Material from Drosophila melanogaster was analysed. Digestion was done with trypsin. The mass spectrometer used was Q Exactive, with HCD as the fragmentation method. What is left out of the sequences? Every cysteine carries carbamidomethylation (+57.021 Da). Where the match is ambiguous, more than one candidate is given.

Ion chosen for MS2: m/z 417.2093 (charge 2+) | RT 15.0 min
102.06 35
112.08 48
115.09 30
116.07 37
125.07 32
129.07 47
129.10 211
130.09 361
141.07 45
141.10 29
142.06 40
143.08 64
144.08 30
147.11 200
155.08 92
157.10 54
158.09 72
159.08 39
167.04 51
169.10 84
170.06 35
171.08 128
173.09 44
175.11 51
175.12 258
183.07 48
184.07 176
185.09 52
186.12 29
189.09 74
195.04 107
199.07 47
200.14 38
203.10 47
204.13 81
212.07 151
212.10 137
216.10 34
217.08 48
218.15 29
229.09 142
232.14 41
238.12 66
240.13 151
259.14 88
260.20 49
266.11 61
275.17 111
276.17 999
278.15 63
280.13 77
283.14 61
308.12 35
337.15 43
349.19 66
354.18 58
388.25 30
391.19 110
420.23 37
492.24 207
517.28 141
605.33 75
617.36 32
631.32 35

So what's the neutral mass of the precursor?
832.404 Da, from (m/z − 1.00728) × 2.

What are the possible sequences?
NNITDTR
Reliability: very high, 99%

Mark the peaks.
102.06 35 ?
112.08 48 ?
115.09 30 ?
116.07 37 ?
125.07 32 ?
129.07 47 ?
129.10 211 ?
130.09 361 ?
141.07 45 ?
141.10 29 ?
142.06 40 ?
143.08 64 ?
144.08 30 ?
147.11 200 ?
155.08 92 ?
157.10 54 ?
158.09 72 y1-NH3
159.08 39 ?
167.04 51 ?
169.10 84 ?
170.06 35 ?
171.08 128 ?
173.09 44 ?
175.11 51 ?
175.12 258 y1
183.07 48 ?
184.07 176 ?
185.09 52 ?
186.12 29 ?
189.09 74 ?
195.04 107 ?
199.07 47 ?
200.14 38 ?
203.10 47 ?
204.13 81 ?
212.07 151 b2-NH3
212.10 137 ?
216.10 34 ?
217.08 48 ?
218.15 29 ?
229.09 142 b2
232.14 41 ?
238.12 66 ?
240.13 151 ?
259.14 88 y2-NH3
260.20 49 ?
266.11 61 ?
275.17 111 ?
276.17 999 y2
278.15 63 ?
280.13 77 ?
283.14 61 ?
308.12 35 ?
337.15 43 ?
349.19 66 ?
354.18 58 ?
388.25 30 ?
391.19 110 y3
420.23 37 ?
492.24 207 y4
517.28 141 ?
605.33 75 y5
617.36 32 ?
631.32 35 ?

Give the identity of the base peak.
Peak m/z 276.17 -> y2: the last 2 residues (TR), charge 1+.

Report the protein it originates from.
cAMP-dependent protein kinase type II regulatory subunit (Pka-R2, P81900), residues 371 to 377.

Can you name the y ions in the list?
y1, y2, y3, y4 and y5.